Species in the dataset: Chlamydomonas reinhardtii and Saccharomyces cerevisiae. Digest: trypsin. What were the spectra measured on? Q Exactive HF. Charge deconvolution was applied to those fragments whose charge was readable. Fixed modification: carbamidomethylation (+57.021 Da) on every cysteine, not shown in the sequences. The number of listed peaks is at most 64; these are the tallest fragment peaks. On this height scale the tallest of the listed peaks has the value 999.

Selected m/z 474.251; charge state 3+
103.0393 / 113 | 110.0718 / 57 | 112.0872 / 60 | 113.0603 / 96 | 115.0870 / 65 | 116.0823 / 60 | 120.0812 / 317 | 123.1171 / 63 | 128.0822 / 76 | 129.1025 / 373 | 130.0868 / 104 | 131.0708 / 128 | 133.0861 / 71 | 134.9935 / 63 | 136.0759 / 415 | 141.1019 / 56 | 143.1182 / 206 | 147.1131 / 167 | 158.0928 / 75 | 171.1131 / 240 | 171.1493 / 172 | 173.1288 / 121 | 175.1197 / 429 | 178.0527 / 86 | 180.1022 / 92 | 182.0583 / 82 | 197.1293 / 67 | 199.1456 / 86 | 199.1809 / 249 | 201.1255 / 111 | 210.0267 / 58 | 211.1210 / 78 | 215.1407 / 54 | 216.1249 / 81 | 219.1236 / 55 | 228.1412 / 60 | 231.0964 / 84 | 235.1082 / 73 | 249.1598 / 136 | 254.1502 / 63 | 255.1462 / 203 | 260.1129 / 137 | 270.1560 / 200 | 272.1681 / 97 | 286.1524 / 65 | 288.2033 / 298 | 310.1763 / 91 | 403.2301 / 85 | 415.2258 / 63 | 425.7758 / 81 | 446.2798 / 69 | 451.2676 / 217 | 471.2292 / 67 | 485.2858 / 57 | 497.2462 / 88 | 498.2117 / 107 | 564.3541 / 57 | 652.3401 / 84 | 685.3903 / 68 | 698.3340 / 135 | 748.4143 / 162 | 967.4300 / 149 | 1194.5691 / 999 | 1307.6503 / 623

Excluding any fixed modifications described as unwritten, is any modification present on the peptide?
No modifications to list.

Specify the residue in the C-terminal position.
R = arginine.

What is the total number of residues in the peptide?
The peptide is 12 residues long.

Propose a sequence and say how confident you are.
LLARPGDSLYCR
Confidence: very strong, 99%
Close rivals: none close

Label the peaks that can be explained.
1194.5691 is y10, 1307.6503 is y11, 175.1197 is y1, 136.0759 is imm Y, 199.1809 is a2, 967.4300 is y8, 698.3340 is y5, 498.2117 is y3, 158.0928 is y1-NH3, 112.0872 is imm R-NH3

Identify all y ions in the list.
y1, y3, y5, y8, y10 and y11.

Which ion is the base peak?
Ion: y10. m/z: 1194.5691. Corresponds to the last 10 residues (ARPGDSLYCR), charge 1+.